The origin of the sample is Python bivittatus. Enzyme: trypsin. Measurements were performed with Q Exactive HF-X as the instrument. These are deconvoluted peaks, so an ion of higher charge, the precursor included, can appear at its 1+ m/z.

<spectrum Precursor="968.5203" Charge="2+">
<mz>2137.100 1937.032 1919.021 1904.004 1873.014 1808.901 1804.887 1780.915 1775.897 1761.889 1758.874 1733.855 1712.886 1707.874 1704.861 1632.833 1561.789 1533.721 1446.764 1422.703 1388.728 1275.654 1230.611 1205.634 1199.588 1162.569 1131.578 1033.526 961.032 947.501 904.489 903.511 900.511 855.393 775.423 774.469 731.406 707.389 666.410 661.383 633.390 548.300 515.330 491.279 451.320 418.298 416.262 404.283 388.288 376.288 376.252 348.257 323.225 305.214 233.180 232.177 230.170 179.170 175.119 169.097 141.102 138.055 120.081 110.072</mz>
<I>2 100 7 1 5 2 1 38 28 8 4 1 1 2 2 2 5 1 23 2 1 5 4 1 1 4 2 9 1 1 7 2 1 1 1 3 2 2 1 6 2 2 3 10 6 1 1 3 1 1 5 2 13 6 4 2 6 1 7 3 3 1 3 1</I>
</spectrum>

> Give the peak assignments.
175.119 -> y1 +R | 416.262 -> y4 +AGL | 515.330 -> y5 +V | 731.406 -> y7 +SE | 1033.526 -> y10 +SNT | 1162.569 -> y11 +E | 1275.654 -> y12 +L | 1388.728 -> y13 +L | 376.252 -> b1 +[TMTpro]-A | 491.279 -> b2 +D | 548.300 -> b3 +G | 661.383 -> b4 +L | 774.469 -> b5 +L | 903.511 -> b6 +E | 1205.634 -> b9 +SNT | 348.257 -> a1 | 633.390 -> a4 | 305.214 -> tag ion

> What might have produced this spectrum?
[TMTpro]-ADGLLESNTSEVAGLR 99%